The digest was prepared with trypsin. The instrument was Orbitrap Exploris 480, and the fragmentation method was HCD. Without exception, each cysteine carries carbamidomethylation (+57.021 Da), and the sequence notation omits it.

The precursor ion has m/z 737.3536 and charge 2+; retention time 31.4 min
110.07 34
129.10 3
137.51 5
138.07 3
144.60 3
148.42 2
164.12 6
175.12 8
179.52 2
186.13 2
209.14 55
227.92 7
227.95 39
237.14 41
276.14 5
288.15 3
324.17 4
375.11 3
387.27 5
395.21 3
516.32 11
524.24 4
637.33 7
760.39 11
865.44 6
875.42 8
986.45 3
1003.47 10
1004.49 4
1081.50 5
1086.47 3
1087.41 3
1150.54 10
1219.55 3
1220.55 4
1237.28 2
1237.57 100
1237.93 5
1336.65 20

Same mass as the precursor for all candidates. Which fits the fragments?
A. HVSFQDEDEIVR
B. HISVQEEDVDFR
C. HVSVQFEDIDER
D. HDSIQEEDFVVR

A, that is, HVSFQDEDEIVR.

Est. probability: 99%
Matched peaks: 110.07 H immonium | 175.12 y1 | 209.14 a2 | 237.14 b2 | 324.17 b3 | 387.27 y3 | 516.32 y4 | 760.39 y6 | 875.42 y7 | 986.45 y8-NH3 | 1003.47 y8 | 1150.54 y9 | 1219.55 y10-H2O | 1220.55 y10-NH3 | 1237.57 y10 | 1336.65 y11